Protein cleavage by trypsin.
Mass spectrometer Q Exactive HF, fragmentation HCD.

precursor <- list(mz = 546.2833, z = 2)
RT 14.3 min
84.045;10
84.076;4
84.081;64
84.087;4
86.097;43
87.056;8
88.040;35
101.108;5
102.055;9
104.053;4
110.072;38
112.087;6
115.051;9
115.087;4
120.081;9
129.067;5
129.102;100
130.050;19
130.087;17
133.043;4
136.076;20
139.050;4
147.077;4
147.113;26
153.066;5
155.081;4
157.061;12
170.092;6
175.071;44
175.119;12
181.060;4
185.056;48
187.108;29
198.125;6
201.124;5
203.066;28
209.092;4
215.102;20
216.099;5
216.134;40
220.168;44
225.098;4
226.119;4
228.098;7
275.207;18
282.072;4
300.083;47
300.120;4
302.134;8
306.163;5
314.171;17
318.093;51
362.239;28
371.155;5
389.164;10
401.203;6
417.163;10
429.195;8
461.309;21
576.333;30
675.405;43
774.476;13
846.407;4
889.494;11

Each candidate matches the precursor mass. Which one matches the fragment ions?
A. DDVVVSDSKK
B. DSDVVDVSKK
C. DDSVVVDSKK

B, which is DSDVVDVSKK. b and y ions matched: 4 for A, 11 for B and 8 for C.

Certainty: 99%
Explained peaks: 147.113 -> y1+, 275.207 -> y2+, 362.239 -> y3+, 461.309 -> y4+, 576.333 -> y5+, 675.405 -> y6+, 774.476 -> y7+, 889.494 -> y8+, 203.066 -> b2+, 318.093 -> b3+, 417.163 -> b4+, 129.102 -> y1-H2O+, 130.087 -> y1-NH3+, 185.056 -> b2-H2O+, 300.083 -> b3-H2O+, 88.040 -> a1+, 175.071 -> a2+, 389.164 -> a4+, 187.108 -> internal VS, 198.125 -> internal SK-H2O, 215.102 -> internal DV, 216.134 -> internal SK, 302.134 -> internal SDV, 314.171 -> internal DVV, 401.203 -> internal SDVV, 429.195 -> internal DVVD, 84.081 -> imm. K-NH3, 101.108 -> imm. K